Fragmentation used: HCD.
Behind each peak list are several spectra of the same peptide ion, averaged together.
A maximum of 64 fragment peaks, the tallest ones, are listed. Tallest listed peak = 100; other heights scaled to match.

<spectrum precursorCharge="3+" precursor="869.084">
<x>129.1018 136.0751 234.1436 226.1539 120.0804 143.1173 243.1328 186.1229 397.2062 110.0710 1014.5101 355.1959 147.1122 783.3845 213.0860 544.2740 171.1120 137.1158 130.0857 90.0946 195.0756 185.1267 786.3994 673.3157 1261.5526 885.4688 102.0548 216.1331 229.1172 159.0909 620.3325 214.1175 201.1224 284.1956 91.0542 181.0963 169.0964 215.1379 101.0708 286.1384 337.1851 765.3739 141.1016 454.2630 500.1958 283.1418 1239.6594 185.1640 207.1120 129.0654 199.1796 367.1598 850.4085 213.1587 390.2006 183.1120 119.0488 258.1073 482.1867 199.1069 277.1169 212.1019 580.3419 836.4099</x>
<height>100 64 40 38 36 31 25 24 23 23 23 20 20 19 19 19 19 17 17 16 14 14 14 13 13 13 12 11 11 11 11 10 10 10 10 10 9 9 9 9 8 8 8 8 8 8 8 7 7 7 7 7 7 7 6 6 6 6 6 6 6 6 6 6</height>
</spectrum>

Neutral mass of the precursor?
Subtract 1.00728 from the m/z and multiply the result by 3: 2604.230 Da.

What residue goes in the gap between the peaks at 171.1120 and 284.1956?
Taking the difference yields 113.0836, in agreement with leucine or isoleucine (L/I), residue mass 113.0841.

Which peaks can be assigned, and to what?
147.1122 (y1), 234.1436 (y2), 397.2062 (y3), 199.1069 (y3(2+)), 544.2740 (y4), 786.3994 (y6), 885.4688 (y7), 1014.5101 (y8), 1239.6594 (y10), 620.3325 (y10(2+)), 171.1120 (b2), 284.1956 (b3), 673.3157 (b6), 129.1018 (y1-H2O), 130.0857 (y1-NH3), 216.1331 (y2-H2O), 850.4085 (y14-H2O(2+)), 143.1173 (a2), 337.1851 (internal PKE-H2O), 355.1959 (internal PKE), 390.2006 (internal IEF), 454.2630 (internal PKEV), 102.0548 (imm. E), 120.0804 (imm. F), 136.0751 (imm. Y)

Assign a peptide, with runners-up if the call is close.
{"GLIEEMAS[+57.0215]AYEDPKEVIEFYSK": "confident"}

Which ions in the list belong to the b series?
b2, b3 and b6.

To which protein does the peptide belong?
Trigger factor (tig, P0A850), residues 369 to 390.

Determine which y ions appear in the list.
y1, y2, y3, y4, y6, y7, y8 and y10.